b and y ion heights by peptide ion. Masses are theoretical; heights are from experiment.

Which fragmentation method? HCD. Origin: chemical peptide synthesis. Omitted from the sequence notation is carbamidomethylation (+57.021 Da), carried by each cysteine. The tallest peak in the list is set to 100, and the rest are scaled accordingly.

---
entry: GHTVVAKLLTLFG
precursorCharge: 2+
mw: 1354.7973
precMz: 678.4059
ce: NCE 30
msms:
  195.09: 100  # b(2)
  223.11: 43  # y(2)
  296.14: 44  # b(3)
  336.19: 6  # y(3)
  395.20: 19  # b(4)
  403.75: 5  # b(8)++
  437.24: 2  # y(4)
  460.29: 5  # b(9)++
  494.27: 17  # b(5)
  510.81: 14  # b(10)++
  565.31: 12  # b(6)
  567.36: 11  # b(11)++
  640.89: 9  # b(12)++
  649.90: 4  # y(12)++
  693.40: 6  # b(7)
  791.50: 5  # y(7)
  806.49: 11  # b(8)
  862.54: 9  # y(8)
  919.57: 11  # b(9)
  961.61: 10  # y(9)
  1020.62: 7  # b(10)
  1060.68: 7  # y(10)
  1133.70: 9  # b(11)
  1161.72: 9  # y(11)

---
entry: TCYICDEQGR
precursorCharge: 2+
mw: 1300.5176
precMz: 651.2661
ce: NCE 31
msms:
  175.12: 4  # y(1)
  232.14: 7  # y(2)
  262.09: 68  # b(2)
  360.20: 11  # y(3)
  382.65: 1  # y(6)++
  425.15: 26  # b(3)
  439.20: 1  # y(7)++
  489.24: 21  # y(4)
  520.73: 2  # y(8)++
  538.23: 3  # b(4)
  600.74: 3  # y(9)++
  604.27: 18  # y(5)
  764.30: 94  # y(6)
  877.38: 68  # y(7)
  1040.45: 100  # y(8)
  1200.48: 3  # y(9)

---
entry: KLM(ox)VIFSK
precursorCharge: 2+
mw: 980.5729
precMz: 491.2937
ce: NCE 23
msms:
  147.11: 57  # y(1)
  234.14: 59  # y(2)
  242.19: 19  # b(2)
  381.21: 36  # y(3)
  389.22: 4  # b(3)
  427.25: 13  # y(7)++
  488.29: 10  # b(4)
  494.30: 14  # y(4)
  593.37: 14  # y(5)
  601.37: 29  # b(5)
  740.40: 57  # y(6)
  748.44: 44  # b(6)
  835.47: 41  # b(7)
  853.49: 100  # y(7)

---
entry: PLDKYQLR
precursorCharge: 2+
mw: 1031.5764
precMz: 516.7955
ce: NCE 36
msms:
  175.12: 23  # y(1)
  211.14: 14  # b(2)
  288.20: 4  # y(2)
  326.17: 13  # b(3)
  354.21: 7  # y(5)++
  411.73: 8  # y(6)++
  416.26: 11  # y(3)
  468.27: 8  # y(7)++
  579.32: 44  # y(4)
  707.42: 51  # y(5)
  822.45: 100  # y(6)
  935.53: 45  # y(7)

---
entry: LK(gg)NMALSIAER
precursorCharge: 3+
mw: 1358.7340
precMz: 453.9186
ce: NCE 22
msms:
  175.12: 4  # y(1)
  244.65: 6  # y(4)++
  288.16: 9  # y(5)++
  301.16: 5  # b(4)++
  304.16: 7  # y(2)
  336.68: 12  # b(5)++
  344.70: 7  # y(6)++
  356.23: 2  # b(2)
  375.20: 56  # y(3)
  393.22: 6  # b(6)++
  436.74: 8  # b(7)++
  470.27: 6  # b(3)
  488.28: 33  # y(4)
  575.31: 100  # y(5)
  601.31: 18  # b(4)
  672.35: 59  # b(5)
  688.40: 35  # y(6)
  785.43: 19  # b(6)
  872.47: 11  # b(7)

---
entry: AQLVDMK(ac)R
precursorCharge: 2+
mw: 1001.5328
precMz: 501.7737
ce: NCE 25
msms:
  175.12: 3  # y(1)
  200.10: 77  # b(2)
  313.19: 30  # b(3)
  345.22: 5  # y(2)
  345.68: 1  # y(5)++
  402.23: 5  # y(6)++
  412.26: 6  # b(4)
  466.26: 4  # y(7)++
  476.26: 9  # y(3)
  527.28: 1  # b(5)
  591.29: 44  # y(4)
  690.36: 61  # y(5)
  803.44: 100  # y(6)

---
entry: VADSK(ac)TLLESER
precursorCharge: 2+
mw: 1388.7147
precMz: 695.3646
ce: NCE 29
msms:
  171.11: 22  # b(2)
  175.12: 10  # y(1)
  286.14: 27  # b(3)
  304.16: 4  # y(2)
  373.17: 13  # b(4)
  391.19: 30  # y(3)
  500.27: 4  # b(9)++
  509.28: 8  # y(8)++
  520.24: 40  # y(4)
  543.28: 5  # b(5)
  543.79: 9  # b(10)++
  552.80: 9  # y(9)++
  608.31: 3  # b(11)++
  610.31: 3  # y(10)++
  633.32: 51  # y(5)
  644.33: 4  # b(6)
  645.83: 3  # y(11)++
  746.40: 43  # y(6)
  757.41: 4  # b(7)
  847.45: 100  # y(7)
  870.49: 1  # b(8)
  999.54: 4  # b(9)
  1017.56: 28  # y(8)
  1086.57: 2  # b(10)
  1104.59: 29  # y(9)
  1219.62: 43  # y(10)
  1290.65: 10  # y(11)

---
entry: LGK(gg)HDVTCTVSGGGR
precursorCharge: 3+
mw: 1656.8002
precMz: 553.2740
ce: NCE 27
msms:
  171.11: 1  # b(2)
  175.12: 1  # y(1)
  217.11: 1  # y(5)++
  266.65: 2  # y(6)++
  289.16: 3  # y(3)
  333.17: 2  # b(5)++
  346.18: 21  # y(4)
  382.71: 4  # b(6)++
  397.18: 4  # y(8)++
  413.25: 1  # b(3)
  433.22: 100  # y(5)
  447.71: 3  # y(9)++
  513.25: 14  # b(8)++
  532.28: 32  # y(6)
  554.76: 14  # y(11)++
  563.77: 22  # b(9)++
  613.30: 12  # b(10)++
  623.29: 2  # y(12)++
  633.33: 25  # y(7)
  656.82: 5  # b(11)++
  665.34: 3  # b(5)
  685.33: 2  # b(12)++
  744.35: 2  # y(13)++
  764.40: 9  # b(6)
  793.36: 11  # y(8)
  865.45: 7  # b(7)
  894.41: 4  # y(9)
  993.48: 1  # y(10)
  1025.48: 3  # b(8)
  1108.51: 3  # y(11)
  1126.53: 3  # b(9)

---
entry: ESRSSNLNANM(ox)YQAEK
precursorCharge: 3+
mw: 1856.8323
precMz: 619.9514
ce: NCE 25
msms:
  147.11: 31  # y(1)
  276.16: 20  # y(2)
  347.19: 60  # y(3)
  387.69: 32  # b(7)++
  393.18: 13  # y(6)++
  444.71: 56  # b(8)++
  450.20: 39  # y(7)++
  475.25: 23  # y(4)
  480.23: 59  # b(9)++
  485.72: 34  # y(8)++
  542.74: 40  # y(9)++
  599.28: 25  # y(10)++
  610.77: 62  # b(11)++
  638.31: 67  # y(5)
  661.29: 83  # b(6)
  692.30: 6  # b(12)++
  774.37: 88  # b(7)
  785.35: 53  # y(6)
  791.85: 6  # b(14)++
  856.37: 6  # b(15)++
  888.42: 50  # b(8)
  899.39: 100  # y(7)
  959.45: 31  # b(9)
  970.43: 77  # y(8)
  1073.50: 5  # b(10)
  1084.47: 40  # y(9)

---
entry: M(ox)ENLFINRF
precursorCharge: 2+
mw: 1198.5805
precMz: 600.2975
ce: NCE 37
msms:
  166.09: 2  # y(1)
  277.09: 45  # b(2)
  322.19: 11  # y(2)
  391.13: 38  # b(3)
  436.23: 41  # y(3)
  504.21: 8  # b(4)
  549.31: 81  # y(4)
  696.38: 100  # y(5)
  809.47: 48  # y(6)
  923.51: 63  # y(7)
  1052.55: 19  # y(8)

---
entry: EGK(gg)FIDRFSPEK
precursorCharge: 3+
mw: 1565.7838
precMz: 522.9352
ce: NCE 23
msms:
  147.11: 25  # y(1)
  187.07: 3  # b(2)
  373.21: 7  # y(3)
  382.21: 20  # y(6)++
  429.21: 17  # b(3)
  439.72: 22  # y(7)++
  460.24: 3  # y(4)
  496.26: 36  # y(8)++
  554.28: 2  # b(8)++
  569.80: 100  # y(9)++
  576.28: 2  # b(4)
  597.80: 4  # b(9)++
  607.31: 3  # y(5)
  689.36: 5  # b(5)
  690.87: 23  # y(10)++
  710.85: 18  # b(11)++
  719.38: 24  # y(11)++
  804.39: 3  # b(6)

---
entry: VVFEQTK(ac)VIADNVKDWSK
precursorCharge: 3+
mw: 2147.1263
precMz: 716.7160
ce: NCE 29
msms:
  147.11: 12  # y(1)
  159.09: 2  # Imm-W
  199.14: 91  # b(2)
  234.14: 17  # y(2)
  346.21: 12  # b(3)
  420.22: 20  # y(3)
  438.73: 6  # y(7)++
  475.26: 6  # b(4)
  496.25: 6  # y(8)++
  531.76: 13  # y(9)++
  535.25: 19  # y(4)
  588.31: 17  # y(10)++
  603.31: 2  # b(5)
  637.84: 18  # y(11)++
  663.35: 18  # y(5)
  722.89: 27  # y(12)++
  762.41: 7  # y(6)
  773.42: 47  # y(13)++
  837.45: 38  # y(14)++
  874.47: 6  # b(7)
  876.46: 23  # y(7)
  901.97: 37  # y(15)++
  958.00: 6  # b(16)++
  975.50: 100  # y(16)++
  991.48: 22  # y(8)
  1025.04: 11  # y(17)++
  1062.52: 52  # y(9)
  1175.61: 55  # y(10)
  1274.67: 29  # y(11)
  1444.78: 6  # y(12)
  1545.83: 8  # y(13)